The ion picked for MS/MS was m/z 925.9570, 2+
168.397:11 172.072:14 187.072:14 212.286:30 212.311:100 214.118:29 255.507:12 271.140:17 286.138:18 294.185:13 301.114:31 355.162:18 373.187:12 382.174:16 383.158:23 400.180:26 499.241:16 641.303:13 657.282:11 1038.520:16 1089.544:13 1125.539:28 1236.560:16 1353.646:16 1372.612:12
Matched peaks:
294.185  y2 +FK
1038.520  y9
1125.539  y10 +S
214.118  b2 +VN
271.140  b3 +G
400.180  b4 +E
1236.560  y11-NH3
382.174  b4-H2O
383.158  b4-NH3
286.138  GEV internal
301.114  NGE internal
Peptide matches:
* VNGEVVQSGNTNQMVFK	0.90
Chemical formula: C78H127N23O27S; Mass error: +0.1 ppm; Cleavages seen: 6 of 16; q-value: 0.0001; From protein: Oxaloacetate tautomerase FAHD2A, mitochondrial (FAHD2A, Q96GK7); Observed mass: 1849.899 Da; Residues whose order the peaks leave open: V1-N2, V5-Q7, G9-V15, F16-K17

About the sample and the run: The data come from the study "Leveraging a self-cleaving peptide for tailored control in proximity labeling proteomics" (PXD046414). The material is from Homo sapiens. Sample conditions: material: cells; extract: streptavidin pull-down of biotinylated proteins. Digestion: trypsin. Note that the instrument was Q Exactive HF. The software merged each recognised isotope cluster into one peak at charge 1.